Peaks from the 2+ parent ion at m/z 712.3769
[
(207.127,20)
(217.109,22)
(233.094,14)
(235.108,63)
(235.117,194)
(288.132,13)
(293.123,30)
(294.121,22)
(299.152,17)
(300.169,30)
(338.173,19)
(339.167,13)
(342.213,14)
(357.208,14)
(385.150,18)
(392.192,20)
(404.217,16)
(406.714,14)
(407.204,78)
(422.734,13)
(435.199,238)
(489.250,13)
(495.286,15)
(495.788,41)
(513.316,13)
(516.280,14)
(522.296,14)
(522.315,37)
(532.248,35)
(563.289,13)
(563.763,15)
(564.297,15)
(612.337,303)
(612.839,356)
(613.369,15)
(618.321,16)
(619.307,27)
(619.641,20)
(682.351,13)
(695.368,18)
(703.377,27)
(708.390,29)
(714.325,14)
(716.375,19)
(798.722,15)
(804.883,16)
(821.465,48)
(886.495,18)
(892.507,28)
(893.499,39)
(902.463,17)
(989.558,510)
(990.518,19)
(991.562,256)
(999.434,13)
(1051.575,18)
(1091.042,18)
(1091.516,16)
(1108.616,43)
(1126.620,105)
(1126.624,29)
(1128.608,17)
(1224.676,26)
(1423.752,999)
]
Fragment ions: 392.192 y3-NH3 | 407.204 a4 | 435.199 b4 | 495.286 y8(2+) | 522.296 y4 | 532.248 b5 | 612.337 y10(2+) | 612.839 y10(2+) 13C | 703.377 prec-H2O(2+) | 708.390 y5 | 716.375 b7 | 821.465 y6 | 892.507 y7 | 902.463 b8 | 989.558 y8 | 1126.620 y9 | 1423.752 prec
Sequence: AEPHPALWLAYR, near certain, 99%
Modifications: none; Calculated mass: 1422.7408 Da; Matched intensity: 67%; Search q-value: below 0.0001; Protein: HemY domain membrane protein (CCNA_00073, A0A0H3C3P8); Position in protein: 295-306

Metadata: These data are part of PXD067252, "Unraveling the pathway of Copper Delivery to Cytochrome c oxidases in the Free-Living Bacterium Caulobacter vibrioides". The biological material was derived from Caulobacter vibrioides NA1000. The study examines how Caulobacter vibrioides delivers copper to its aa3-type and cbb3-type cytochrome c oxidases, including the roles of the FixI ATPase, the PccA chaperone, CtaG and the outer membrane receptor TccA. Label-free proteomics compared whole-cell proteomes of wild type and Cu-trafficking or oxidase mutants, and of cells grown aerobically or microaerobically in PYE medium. Experimental condition: strain: NA1000; material: whole cells. Cleaved with trypsin. Acquired on timsTOF Pro.